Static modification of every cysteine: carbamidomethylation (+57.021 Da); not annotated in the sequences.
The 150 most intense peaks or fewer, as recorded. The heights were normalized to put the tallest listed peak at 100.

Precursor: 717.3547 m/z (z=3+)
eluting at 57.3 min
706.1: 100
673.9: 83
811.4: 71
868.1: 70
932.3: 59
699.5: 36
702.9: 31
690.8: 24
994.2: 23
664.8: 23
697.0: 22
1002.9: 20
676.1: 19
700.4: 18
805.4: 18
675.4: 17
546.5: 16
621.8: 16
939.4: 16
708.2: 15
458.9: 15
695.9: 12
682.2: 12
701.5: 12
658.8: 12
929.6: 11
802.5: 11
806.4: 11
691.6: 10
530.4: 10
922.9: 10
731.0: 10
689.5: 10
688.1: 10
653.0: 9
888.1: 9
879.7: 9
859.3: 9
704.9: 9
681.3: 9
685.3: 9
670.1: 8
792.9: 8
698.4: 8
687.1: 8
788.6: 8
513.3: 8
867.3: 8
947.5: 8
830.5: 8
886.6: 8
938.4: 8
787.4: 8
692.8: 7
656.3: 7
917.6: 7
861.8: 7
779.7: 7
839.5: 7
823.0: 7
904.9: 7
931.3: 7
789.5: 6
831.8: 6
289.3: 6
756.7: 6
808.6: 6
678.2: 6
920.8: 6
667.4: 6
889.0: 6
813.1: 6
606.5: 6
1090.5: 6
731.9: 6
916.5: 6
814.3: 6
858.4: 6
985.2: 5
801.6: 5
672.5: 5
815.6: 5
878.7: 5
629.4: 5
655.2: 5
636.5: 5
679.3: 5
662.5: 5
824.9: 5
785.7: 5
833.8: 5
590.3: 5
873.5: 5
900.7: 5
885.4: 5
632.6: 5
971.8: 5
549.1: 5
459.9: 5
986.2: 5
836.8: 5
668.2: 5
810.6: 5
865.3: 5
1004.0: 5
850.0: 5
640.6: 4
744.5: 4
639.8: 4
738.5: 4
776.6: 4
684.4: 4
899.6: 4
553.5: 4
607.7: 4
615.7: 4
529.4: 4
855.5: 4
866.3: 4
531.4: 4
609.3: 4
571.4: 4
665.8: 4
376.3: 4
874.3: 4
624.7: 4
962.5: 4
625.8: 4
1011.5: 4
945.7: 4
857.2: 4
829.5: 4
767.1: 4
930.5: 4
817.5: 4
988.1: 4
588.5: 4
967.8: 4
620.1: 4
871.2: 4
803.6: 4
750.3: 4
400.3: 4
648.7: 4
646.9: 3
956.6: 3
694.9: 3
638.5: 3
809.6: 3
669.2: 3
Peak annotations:
- 811.4: y_13++
- 1002.9: b_16++
- 805.4: b_6
- 458.9: y_8++
- 695.9: b_10++
- 929.6: b_15-H2O++
- 806.4: b_6 M+1
- 530.4: b_4
- 731.0: y_12++
- 888.1: b_14++
- 513.3: b_4-NH3
- 867.3: y_14++
- 590.3: y_5
- 531.4: b_4 M+1
Candidate: CQKICDQWDRLGTLTQK 99%
Modified residues: only the fixed ones
Molecular formula: C90H148N28O29S2
Monoisotopic mass: 2149.0408 Da
Precursor mass error: +0.7 ppm
Explained intensity: 14%
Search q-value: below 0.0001
Protein match: Alpha-actinin-2 (Actn2, Q9JI91)

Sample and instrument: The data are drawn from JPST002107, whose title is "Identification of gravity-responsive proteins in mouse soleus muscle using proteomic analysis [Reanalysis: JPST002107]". Sampled organism(s): Mus musculus. Sample details: strain: C57BL/6J; material: soleus muscle; treatment: hypergravity. The proteins were cleaved with trypsin. The measurements were made on LTQ Orbitrap Elite. Expect fragment mass errors of up to 0.5 m/z.